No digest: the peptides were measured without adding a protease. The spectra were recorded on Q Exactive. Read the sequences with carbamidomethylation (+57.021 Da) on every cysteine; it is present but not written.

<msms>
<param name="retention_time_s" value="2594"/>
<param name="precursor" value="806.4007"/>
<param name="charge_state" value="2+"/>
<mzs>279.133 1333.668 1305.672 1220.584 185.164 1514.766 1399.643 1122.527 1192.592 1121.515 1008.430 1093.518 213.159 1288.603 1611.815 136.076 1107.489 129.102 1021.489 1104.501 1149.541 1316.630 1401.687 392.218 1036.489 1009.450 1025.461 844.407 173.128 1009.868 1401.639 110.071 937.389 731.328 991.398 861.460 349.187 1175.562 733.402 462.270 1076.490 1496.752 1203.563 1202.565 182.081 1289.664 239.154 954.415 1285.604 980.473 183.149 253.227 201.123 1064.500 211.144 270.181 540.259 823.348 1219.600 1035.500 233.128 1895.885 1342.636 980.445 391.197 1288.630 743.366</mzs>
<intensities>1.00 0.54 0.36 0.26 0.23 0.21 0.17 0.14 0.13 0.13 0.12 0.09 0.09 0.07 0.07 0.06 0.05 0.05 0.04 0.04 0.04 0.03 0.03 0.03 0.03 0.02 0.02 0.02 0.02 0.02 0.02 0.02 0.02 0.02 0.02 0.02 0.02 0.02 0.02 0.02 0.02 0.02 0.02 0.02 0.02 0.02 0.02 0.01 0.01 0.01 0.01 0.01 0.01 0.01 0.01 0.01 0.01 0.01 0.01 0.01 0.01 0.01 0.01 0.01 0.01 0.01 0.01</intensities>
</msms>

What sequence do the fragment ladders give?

Precursor m/z 806.4007, charge 2+, neutral mass 1610.787 Da.

With water plus a proton (19.018) as the starting point, the y ladder from the C-terminus reads:
y1 182.081: +163.063 = Y
y2 279.133: +97.052 = P
y3 392.218: +113.085 = L/I
y ion 733.402: +341.184 = an unassigned stretch
y ion 861.460: +128.058 = Q
y ion 1021.489: +160.029 = C(+57.02)
y ion 1122.527: +101.038 = T
y ion 1285.604: +163.077 = Y
y ion 1342.636: +57.032 = G
y ion 1399.643: +57.007 = G
From the last y ion up to MH+: 212.15 = tentatively L/I + V, order unknown

We read the b series from the N-terminus, starting from a proton (1.007):
b2 213.159: +212.152 = tentatively L/I + V, order unknown
b3 270.181: +57.022 = G
b ion 1035.500: +765.319 = an unassigned stretch
b ion 1149.541: +114.041 = N
b ion 1220.584: +71.043 = A
b ion 1333.668: +113.084 = L/I
Last b ion to whole peptide (MH+, less water): 260.12 = tentatively L/I + M(+15.99), or P + Y, order unknown

Given the precursor mass, the b ion at 1035.500 and the y ion at 733.402 break bonds that are 156.10 apart: R

Sequence with mass gaps: (212.152 Da)GGYTCQRNALPY. I and L are not distinguished.

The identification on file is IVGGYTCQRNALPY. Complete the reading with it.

- IV: calculated 212.152, observed 212.152
Total: 1610.788 Da calculated, 1610.787 Da from the precursor.

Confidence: 0.99
What each peak is:
136.076: imm(Y)
182.081: y1
183.149: internal-LP-CO
185.164: a2
211.144: internal-LP
213.159: b2
270.181: b3
279.133: y2
392.218: y3
733.402: y6
861.460: y7
1021.489: y8
1035.500: b9
1122.527: y9
1149.541: b10
1192.592: a11
1202.565: b11-H2O
1203.563: b11-NH3
1220.584: b11
1285.604: y10
1305.672: a12
1316.630: b12-NH3
1333.668: b12
1342.636: y11
1399.643: y12